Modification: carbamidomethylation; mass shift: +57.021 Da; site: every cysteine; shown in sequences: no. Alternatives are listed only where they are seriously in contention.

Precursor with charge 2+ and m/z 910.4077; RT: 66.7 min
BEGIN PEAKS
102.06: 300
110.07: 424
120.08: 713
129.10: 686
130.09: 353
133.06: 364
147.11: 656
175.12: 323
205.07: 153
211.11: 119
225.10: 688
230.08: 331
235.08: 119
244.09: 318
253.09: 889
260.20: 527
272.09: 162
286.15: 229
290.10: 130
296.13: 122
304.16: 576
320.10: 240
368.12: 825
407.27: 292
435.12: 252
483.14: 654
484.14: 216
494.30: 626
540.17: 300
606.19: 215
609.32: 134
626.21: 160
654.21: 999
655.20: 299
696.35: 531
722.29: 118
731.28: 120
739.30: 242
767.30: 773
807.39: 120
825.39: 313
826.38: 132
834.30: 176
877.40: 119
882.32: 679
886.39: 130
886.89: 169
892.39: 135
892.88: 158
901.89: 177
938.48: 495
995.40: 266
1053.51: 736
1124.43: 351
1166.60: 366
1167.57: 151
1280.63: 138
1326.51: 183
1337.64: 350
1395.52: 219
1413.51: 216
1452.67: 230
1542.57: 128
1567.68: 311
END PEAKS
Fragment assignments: {"y1": 147.11, "y2": 260.20, "y3": 407.27, "y4": 494.30, "y5": 609.32, "y6": 696.35, "y7": 825.39, "y8": 938.48, "y9": 1053.51, "y10": 1166.60, "y11": 1280.63, "y12": 1337.64, "y13": 1452.67, "b2": 253.09, "b3": 368.12, "b4": 483.14, "b5": 540.17, "b6": 654.21, "b7": 767.30, "b8": 882.32, "b9": 995.40, "b10": 1124.43, "b12": 1326.51, "b13": 1413.51, "y1-H2O": 129.10, "y1-NH3": 130.09, "y7-H2O": 807.39, "b2-H2O": 235.08, "b13-H2O": 1395.52, "b14-H2O": 1542.57, "a2": 225.10, "a7": 739.30, "parent-NH3(2+)": 901.89, "SDS-H2O internal": 272.09, "SDS internal": 290.10, "Imm-E": 102.06, "Imm-H": 110.07, "Imm-F": 120.08}
Peptide call: [+27.9949]-SHDDGNIDLESDSFLK, 90%
Mods: formylation on the N-terminus
Chemical formula: C76H114N20O32
Theoretical neutral mass: 1818.7908 Da
Error: +5.5 ppm
Explained intensity: 74%
Backbone bonds with an ion: 14 of 15
Protein: Protein SON (SON, P18583)
Residues: 142-157
Precursor neutral mass: 1818.801 Da
Order taken from the database: S1-H2

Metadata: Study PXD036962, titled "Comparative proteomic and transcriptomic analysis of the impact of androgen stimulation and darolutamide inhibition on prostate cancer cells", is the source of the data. Organism(s): Homo sapiens. Androgen-sensitive VCaP prostate cancer cells were stimulated with the synthetic androgen R1881 and treated with the AR antagonist darolutamide, and profiled by label-free proteomics at two time points. The study compares protein responses with transcript responses to androgen stimulation and AR inhibition. Experimental condition: strain: VCaP; material: prostate cancer cell line. The enzyme used for digestion was trypsin. Spectra were acquired by HCD fragmentation; the instrument was Q Exactive Plus.